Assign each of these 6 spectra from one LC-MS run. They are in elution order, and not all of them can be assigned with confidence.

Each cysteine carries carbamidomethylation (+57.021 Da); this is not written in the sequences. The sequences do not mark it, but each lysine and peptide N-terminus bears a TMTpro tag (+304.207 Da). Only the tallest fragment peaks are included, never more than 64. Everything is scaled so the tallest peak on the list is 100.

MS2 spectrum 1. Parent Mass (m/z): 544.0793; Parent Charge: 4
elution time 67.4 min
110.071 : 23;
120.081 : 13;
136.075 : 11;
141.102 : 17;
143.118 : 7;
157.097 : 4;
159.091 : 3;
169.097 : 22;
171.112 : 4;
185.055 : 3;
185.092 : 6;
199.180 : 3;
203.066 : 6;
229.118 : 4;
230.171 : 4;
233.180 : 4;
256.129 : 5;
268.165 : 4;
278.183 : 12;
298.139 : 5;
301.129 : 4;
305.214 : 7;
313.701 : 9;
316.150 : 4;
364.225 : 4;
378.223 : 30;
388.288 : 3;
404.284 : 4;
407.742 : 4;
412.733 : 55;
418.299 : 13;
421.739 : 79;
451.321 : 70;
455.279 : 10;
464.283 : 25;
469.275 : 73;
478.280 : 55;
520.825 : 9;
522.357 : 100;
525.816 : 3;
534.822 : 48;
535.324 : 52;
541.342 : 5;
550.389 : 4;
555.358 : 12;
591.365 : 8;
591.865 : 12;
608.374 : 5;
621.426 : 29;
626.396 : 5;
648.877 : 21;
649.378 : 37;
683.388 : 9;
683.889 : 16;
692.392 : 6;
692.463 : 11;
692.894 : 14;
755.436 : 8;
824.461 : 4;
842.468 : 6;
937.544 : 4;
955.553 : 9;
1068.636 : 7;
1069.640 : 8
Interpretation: IHAESLLLDSPAVAK isolated at M+1
ID confidence: confident
Mods: only the fixed ones; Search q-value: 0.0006; Neutral mass: 2172.288 Da (M+1 peak); Order not fixed by the main ion series: none
Fragment assignments:
110.071 : 23 (immonium H);
120.081 : 13 (?);
136.075 : 11 (?);
141.102 : 17 (int(PA-28));
143.118 : 7 (int(AV-28));
157.097 : 4 (int(SP-28));
159.091 : 3 (?);
169.097 : 22 (int(PA));
171.112 : 4 (int(AV));
185.055 : 3 (int(DS-18));
185.092 : 6 (int(SP));
199.180 : 3 (?);
203.066 : 6 (int(DS));
229.118 : 4 (int(LD));
230.171 : 4 (?);
233.180 : 4 (?);
256.129 : 5 (int(SPA));
268.165 : 4 (int(PAV));
278.183 : 12 (b2^2);
298.139 : 5 (int(LDS-18));
301.129 : 4 (?);
305.214 : 7 (intact tag);
313.701 : 9 (b3^2);
316.150 : 4 (int(LDS));
364.225 : 4 (?);
378.223 : 30 (b4^2);
388.288 : 3 (?);
404.284 : 4 (?);
407.742 : 4 (?);
412.733 : 55 (b5-18^2);
418.299 : 13 (b1);
421.739 : 79 (b5^2);
451.321 : 70 (y1);
455.279 : 10 (?);
464.283 : 25 (?);
469.275 : 73 (b6-18^2);
478.280 : 55 (b6^2);
520.825 : 9 (?);
522.357 : 100 (y2);
525.816 : 3 (b7-18^2);
534.822 : 48 (b7^2);
535.324 : 52 (b7^2 13C);
541.342 : 5 (?);
550.389 : 4 (?);
555.358 : 12 (b2);
591.365 : 8 (b8^2);
591.865 : 12 (b8^2 13C);
608.374 : 5 (?);
621.426 : 29 (y3);
626.396 : 5 (b3);
648.877 : 21 (b9^2);
649.378 : 37 (b9^2 13C);
683.388 : 9 (b10-18^2);
683.889 : 16 (b10-18^2 13C);
692.392 : 6 (b10^2);
692.463 : 11 (y4);
692.894 : 14 (b10^2 13C);
755.436 : 8 (b4);
824.461 : 4 (b5-18);
842.468 : 6 (b5);
937.544 : 4 (b6-18);
955.553 : 9 (b6);
1068.636 : 7 (b7);
1069.640 : 8 (b7 13C)

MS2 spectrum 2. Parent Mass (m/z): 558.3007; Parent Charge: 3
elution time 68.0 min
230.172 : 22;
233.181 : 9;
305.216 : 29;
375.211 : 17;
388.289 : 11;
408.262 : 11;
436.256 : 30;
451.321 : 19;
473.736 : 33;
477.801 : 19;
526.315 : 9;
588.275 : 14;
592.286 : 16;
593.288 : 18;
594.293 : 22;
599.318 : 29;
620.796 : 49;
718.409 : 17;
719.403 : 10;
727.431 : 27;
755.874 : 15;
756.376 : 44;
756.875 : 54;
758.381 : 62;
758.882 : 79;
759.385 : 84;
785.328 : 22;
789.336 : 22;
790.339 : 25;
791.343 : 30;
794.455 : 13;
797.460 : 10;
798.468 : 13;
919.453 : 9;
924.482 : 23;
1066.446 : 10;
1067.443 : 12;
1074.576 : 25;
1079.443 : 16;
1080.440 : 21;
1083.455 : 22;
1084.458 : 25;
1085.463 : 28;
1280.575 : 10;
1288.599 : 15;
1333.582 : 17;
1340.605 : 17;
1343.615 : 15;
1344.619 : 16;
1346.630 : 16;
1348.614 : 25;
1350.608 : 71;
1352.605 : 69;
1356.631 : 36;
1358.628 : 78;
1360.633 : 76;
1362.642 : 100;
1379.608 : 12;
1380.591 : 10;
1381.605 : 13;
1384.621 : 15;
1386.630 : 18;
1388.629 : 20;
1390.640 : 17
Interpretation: MYPIDFEK with a sodium ion in place of a proton (+21.982 Da); the site is not settled
ID confidence: unlikely
Neutral mass: 1671.880 Da
Fragment assignments:
230.172 : 22 (?);
233.181 : 9 (?);
305.216 : 29 (intact tag);
375.211 : 17 (?);
388.289 : 11 (?);
408.262 : 11 (a1);
436.256 : 30 (b1);
451.321 : 19 (y1);
473.736 : 33 (?);
477.801 : 19 (?);
526.315 : 9 (?);
588.275 : 14 (?);
592.286 : 16 (?);
593.288 : 18 (?);
594.293 : 22 (?);
599.318 : 29 (b2);
620.796 : 49 (?);
718.409 : 17 (?);
719.403 : 10 (?);
727.431 : 27 (y3);
755.874 : 15 (?);
756.376 : 44 (?);
756.875 : 54 (?);
758.381 : 62 (?);
758.882 : 79 (?);
759.385 : 84 (?);
785.328 : 22 (?);
789.336 : 22 (?);
790.339 : 25 (?);
791.343 : 30 (?);
794.455 : 13 (?);
797.460 : 10 (?);
798.468 : 13 (?);
919.453 : 9 (?);
924.482 : 23 (?);
1066.446 : 10 (?);
1067.443 : 12 (?);
1074.576 : 25 (y6);
1079.443 : 16 (?);
1080.440 : 21 (?);
1083.455 : 22 (?);
1084.458 : 25 (?);
1085.463 : 28 (?);
1280.575 : 10 (?);
1288.599 : 15 (?);
1333.582 : 17 (?);
1340.605 : 17 (?);
1343.615 : 15 (?);
1344.619 : 16 (?);
1346.630 : 16 (?);
1348.614 : 25 (?);
1350.608 : 71 (?);
1352.605 : 69 (?);
1356.631 : 36 (?);
1358.628 : 78 (?);
1360.633 : 76 (?);
1362.642 : 100 (?);
1379.608 : 12 (?);
1380.591 : 10 (?);
1381.605 : 13 (?);
1384.621 : 15 (?);
1386.630 : 18 (?);
1388.629 : 20 (?);
1390.640 : 17 (?)

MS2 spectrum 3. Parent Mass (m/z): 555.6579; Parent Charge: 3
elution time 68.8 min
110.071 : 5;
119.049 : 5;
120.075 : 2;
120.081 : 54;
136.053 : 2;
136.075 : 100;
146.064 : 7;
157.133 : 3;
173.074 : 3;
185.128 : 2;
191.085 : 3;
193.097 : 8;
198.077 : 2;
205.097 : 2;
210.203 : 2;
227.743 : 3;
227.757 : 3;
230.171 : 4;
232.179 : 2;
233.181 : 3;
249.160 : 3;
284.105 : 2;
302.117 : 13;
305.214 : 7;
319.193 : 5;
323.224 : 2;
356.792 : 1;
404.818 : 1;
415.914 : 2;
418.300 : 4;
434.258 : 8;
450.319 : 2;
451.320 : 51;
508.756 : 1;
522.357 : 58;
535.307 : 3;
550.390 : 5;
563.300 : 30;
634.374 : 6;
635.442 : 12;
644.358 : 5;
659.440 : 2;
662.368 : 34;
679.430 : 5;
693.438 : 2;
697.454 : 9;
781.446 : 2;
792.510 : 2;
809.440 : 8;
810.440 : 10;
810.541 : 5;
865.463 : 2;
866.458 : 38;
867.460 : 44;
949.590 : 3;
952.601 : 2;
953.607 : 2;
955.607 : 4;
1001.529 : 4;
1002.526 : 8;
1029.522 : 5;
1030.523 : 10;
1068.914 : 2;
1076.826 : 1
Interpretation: EEVFGYLAK isolated at M+1
ID confidence: confident
Mods: only the fixed ones; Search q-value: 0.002; Neutral mass: 1663.952 Da (M+1 peak); Order not fixed by the main ion series: none
Fragment assignments:
110.071 : 5 (?);
119.049 : 5 (?);
120.075 : 2 (?);
120.081 : 54 (immonium F);
136.053 : 2 (?);
136.075 : 100 (immonium Y);
146.064 : 7 (?);
157.133 : 3 (int(LA-28));
173.074 : 3 (?);
185.128 : 2 (int(LA));
191.085 : 3 (?);
193.097 : 8 (?);
198.077 : 2 (?);
205.097 : 2 (int(FG));
210.203 : 2 (?);
227.743 : 3 (?);
227.757 : 3 (?);
230.171 : 4 (?);
232.179 : 2 (?);
233.181 : 3 (?);
249.160 : 3 (?);
284.105 : 2 (?);
302.117 : 13 (?);
305.214 : 7 (intact tag);
319.193 : 5 (?);
323.224 : 2 (?);
356.792 : 1 (?);
404.818 : 1 (?);
415.914 : 2 (?);
418.300 : 4 (?);
434.258 : 8 (b1);
450.319 : 2 (?);
451.320 : 51 (y1);
508.756 : 1 (?);
522.357 : 58 (y2);
535.307 : 3 (a2);
550.390 : 5 (?);
563.300 : 30 (b2);
634.374 : 6 (a3);
635.442 : 12 (y3);
644.358 : 5 (b3-18);
659.440 : 2 (?);
662.368 : 34 (b3);
679.430 : 5 (?);
693.438 : 2 (?);
697.454 : 9 (?);
781.446 : 2 (a4);
792.510 : 2 (?);
809.440 : 8 (b4);
810.440 : 10 (b4 13C);
810.541 : 5 (?);
865.463 : 2 (?);
866.458 : 38 (b5);
867.460 : 44 (b5 13C);
949.590 : 3 (?);
952.601 : 2 (?);
953.607 : 2 (?);
955.607 : 4 (?);
1001.529 : 4 (a6);
1002.526 : 8 (a6 13C);
1029.522 : 5 (b6);
1030.523 : 10 (b6 13C);
1068.914 : 2 (?);
1076.826 : 1 (?)

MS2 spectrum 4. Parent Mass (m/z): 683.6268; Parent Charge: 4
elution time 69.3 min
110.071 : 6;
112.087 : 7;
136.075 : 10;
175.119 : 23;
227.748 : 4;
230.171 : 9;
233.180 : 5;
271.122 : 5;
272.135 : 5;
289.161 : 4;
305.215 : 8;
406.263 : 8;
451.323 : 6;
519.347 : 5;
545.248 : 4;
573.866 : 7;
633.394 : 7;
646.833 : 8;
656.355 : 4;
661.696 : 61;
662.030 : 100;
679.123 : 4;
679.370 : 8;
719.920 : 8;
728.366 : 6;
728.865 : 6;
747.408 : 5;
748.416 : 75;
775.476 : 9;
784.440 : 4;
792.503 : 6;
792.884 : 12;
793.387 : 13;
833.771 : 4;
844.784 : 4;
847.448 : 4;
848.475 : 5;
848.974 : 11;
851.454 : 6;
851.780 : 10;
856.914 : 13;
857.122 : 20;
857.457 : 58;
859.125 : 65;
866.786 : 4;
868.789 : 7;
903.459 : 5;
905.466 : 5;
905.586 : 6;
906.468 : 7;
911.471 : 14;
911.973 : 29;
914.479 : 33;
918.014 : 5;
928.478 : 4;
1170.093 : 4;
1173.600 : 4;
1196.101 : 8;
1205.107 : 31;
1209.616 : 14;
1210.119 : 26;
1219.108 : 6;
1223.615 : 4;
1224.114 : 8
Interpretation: TLNDMRQEYEQLIAKNR isolated at M+1
ID confidence: confident
Mods: only the fixed ones; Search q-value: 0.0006; Neutral mass: 2730.478 Da (M+1 peak); Order not fixed by the main ion series: M5-R6, A14-K15
Fragment assignments:
110.071 : 6 (?);
112.087 : 7 (immonium R-17);
136.075 : 10 (immonium Y);
175.119 : 23 (y1);
227.748 : 4 (?);
230.171 : 9 (?);
233.180 : 5 (?);
271.122 : 5 (?);
272.135 : 5 (y2-17);
289.161 : 4 (y2);
305.215 : 8 (intact tag);
406.263 : 8 (b1);
451.323 : 6 (?);
519.347 : 5 (b2);
545.248 : 4 (int(MRQE));
573.866 : 7 (y7^2);
633.394 : 7 (b3);
646.833 : 8 (b8^2);
656.355 : 4 (?);
661.696 : 61 (y13^3);
662.030 : 100 (y13^3 13C);
679.123 : 4 (precursor-17^4);
679.370 : 8 (precursor-17^4 13C);
719.920 : 8 (y9^2);
728.366 : 6 (b9^2);
728.865 : 6 (b9^2 13C);
747.408 : 5 (?);
748.416 : 75 (b4);
775.476 : 9 (y4-17);
784.440 : 4 (y10^2);
792.503 : 6 (y4);
792.884 : 12 (b10^2);
793.387 : 13 (b10^2 13C);
833.771 : 4 (?);
844.784 : 4 (?);
847.448 : 4 (?);
848.475 : 5 (y11^2);
848.974 : 11 (y11^2 13C);
851.454 : 6 (?);
851.780 : 10 (?);
856.914 : 13 (b11^2);
857.122 : 20 (?);
857.457 : 58 (?);
859.125 : 65 (?);
866.786 : 4 (?);
868.789 : 7 (?);
903.459 : 5 (?);
905.466 : 5 (?);
905.586 : 6 (y5);
906.468 : 7 (?);
911.471 : 14 (?);
911.973 : 29 (?);
914.479 : 33 (?);
918.014 : 5 (y12-17^2);
928.478 : 4 (?);
1170.093 : 4 (?);
1173.600 : 4 (?);
1196.101 : 8 (?);
1205.107 : 31 (?);
1209.616 : 14 (?);
1210.119 : 26 (?);
1219.108 : 6 (?);
1223.615 : 4 (?);
1224.114 : 8 (?)

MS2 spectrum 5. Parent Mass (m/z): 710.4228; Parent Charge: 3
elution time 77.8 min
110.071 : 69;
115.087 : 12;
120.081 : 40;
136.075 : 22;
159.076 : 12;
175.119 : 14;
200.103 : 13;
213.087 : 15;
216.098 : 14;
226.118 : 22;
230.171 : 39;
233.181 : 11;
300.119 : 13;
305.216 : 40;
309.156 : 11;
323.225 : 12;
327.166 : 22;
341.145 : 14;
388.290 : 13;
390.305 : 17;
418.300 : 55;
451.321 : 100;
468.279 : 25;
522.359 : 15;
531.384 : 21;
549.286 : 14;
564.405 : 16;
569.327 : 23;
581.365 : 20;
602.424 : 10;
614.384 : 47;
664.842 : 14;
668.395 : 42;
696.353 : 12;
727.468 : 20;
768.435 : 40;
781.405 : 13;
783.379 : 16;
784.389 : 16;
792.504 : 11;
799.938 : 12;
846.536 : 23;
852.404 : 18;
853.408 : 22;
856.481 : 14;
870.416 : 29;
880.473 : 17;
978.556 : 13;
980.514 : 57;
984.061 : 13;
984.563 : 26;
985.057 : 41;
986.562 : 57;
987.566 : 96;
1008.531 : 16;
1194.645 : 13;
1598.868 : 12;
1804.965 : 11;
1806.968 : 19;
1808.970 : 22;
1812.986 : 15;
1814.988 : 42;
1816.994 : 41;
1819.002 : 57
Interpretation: none found
Neutral mass: 2128.247 Da

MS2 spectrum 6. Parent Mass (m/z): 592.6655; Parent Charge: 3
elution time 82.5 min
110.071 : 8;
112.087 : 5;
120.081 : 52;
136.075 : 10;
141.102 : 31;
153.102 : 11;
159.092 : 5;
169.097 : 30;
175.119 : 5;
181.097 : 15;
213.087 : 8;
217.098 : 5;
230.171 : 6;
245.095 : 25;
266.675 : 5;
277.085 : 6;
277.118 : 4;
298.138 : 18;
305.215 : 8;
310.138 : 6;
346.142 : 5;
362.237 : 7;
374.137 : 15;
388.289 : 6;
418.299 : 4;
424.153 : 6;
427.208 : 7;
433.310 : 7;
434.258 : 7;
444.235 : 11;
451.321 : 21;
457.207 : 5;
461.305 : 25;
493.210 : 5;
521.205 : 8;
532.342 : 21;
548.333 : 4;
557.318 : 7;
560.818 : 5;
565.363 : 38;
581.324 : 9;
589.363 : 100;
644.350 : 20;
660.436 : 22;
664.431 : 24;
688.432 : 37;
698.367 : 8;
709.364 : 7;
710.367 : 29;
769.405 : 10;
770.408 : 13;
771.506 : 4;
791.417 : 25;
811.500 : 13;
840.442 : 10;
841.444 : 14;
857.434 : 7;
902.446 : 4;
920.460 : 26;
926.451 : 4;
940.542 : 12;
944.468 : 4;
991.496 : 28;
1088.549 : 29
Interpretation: GVAGVPAEFSIWT[Dehydrated]R
ID confidence: probable
Mods: dehydration on T13; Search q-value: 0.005; Neutral mass: 1774.975 Da; Order not fixed by the main ion series: W12-T13
Fragment assignments:
110.071 : 8 (?);
112.087 : 5 (immonium R-17);
120.081 : 52 (immonium F);
136.075 : 10 (?);
141.102 : 31 (int(PA-28));
153.102 : 11 (?);
159.092 : 5 (immonium W);
169.097 : 30 (int(PA));
175.119 : 5 (y1);
181.097 : 15 (?);
213.087 : 8 (?);
217.098 : 5 (?);
230.171 : 6 (?);
245.095 : 25 (?);
266.675 : 5 (?);
277.085 : 6 (?);
277.118 : 4 (int(EF));
298.138 : 18 (int(PAE));
305.215 : 8 (intact tag);
310.138 : 6 (?);
346.142 : 5 (?);
362.237 : 7 (b1);
374.137 : 15 (?);
388.289 : 6 (?);
418.299 : 4 (?);
424.153 : 6 (?);
427.208 : 7 (y3-17);
433.310 : 7 (a2);
434.258 : 7 (?);
444.235 : 11 (y3);
451.321 : 21 (?);
457.207 : 5 (?);
461.305 : 25 (b2);
493.210 : 5 (?);
521.205 : 8 (?);
532.342 : 21 (b3);
548.333 : 4 (?);
557.318 : 7 (y4);
560.818 : 5 (?);
565.363 : 38 (?);
581.324 : 9 (?);
589.363 : 100 (b4);
644.350 : 20 (y5);
660.436 : 22 (a5);
664.431 : 24 (?);
688.432 : 37 (b5);
698.367 : 8 (?);
709.364 : 7 (?);
710.367 : 29 (?);
769.405 : 10 (?);
770.408 : 13 (?);
771.506 : 4 (?);
791.417 : 25 (y6);
811.500 : 13 (?);
840.442 : 10 (?);
841.444 : 14 (?);
857.434 : 7 (?);
902.446 : 4 (y7-18);
920.460 : 26 (y7);
926.451 : 4 (?);
940.542 : 12 (?);
944.468 : 4 (?);
991.496 : 28 (y8);
1088.549 : 29 (y9)

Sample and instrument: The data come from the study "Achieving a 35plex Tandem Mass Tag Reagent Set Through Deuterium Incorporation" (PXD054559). The biological source of the sample is Homo sapiens. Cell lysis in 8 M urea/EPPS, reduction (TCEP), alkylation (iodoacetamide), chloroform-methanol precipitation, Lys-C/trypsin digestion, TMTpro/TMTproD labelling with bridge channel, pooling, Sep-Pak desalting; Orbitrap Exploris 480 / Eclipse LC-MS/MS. Sample details: material: cells. The digesting enzyme was trypsin. Fragmentation: HCD.